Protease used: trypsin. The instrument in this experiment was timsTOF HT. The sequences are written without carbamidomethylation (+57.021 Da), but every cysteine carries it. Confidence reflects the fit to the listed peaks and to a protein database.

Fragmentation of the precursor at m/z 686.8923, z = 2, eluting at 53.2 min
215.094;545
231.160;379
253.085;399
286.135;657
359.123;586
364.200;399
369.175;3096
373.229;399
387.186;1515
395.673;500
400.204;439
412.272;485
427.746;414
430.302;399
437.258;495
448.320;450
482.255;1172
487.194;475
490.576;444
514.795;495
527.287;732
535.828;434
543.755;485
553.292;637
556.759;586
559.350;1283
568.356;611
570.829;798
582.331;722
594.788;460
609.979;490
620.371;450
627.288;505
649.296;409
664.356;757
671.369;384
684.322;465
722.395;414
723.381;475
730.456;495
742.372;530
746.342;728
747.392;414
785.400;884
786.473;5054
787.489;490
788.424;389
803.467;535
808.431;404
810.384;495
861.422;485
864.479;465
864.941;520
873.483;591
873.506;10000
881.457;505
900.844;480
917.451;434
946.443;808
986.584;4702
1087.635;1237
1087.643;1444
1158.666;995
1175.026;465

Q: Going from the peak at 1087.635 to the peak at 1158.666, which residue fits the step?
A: Delta = 71.031; match: alanine (A) (residue mass 71.037).

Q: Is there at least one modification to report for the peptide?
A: No, there is none to report.

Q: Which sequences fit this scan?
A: DVATISGGIEGLLK, secure

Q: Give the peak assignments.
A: {"y9": 873.506, "y8": 786.473, "y10": 986.584, "b4-H2O": 369.175, "b4": 387.186, "y5": 559.350, "y11": 1087.635, "b5-H2O": 482.255, "y12": 1158.666, "y12-H2O(2+)": 570.829, "b3": 286.135, "y9(2+)": 437.258, "y13-H2O(2+)": 620.371, "y4": 430.302}

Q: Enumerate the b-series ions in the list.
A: b3 and b4.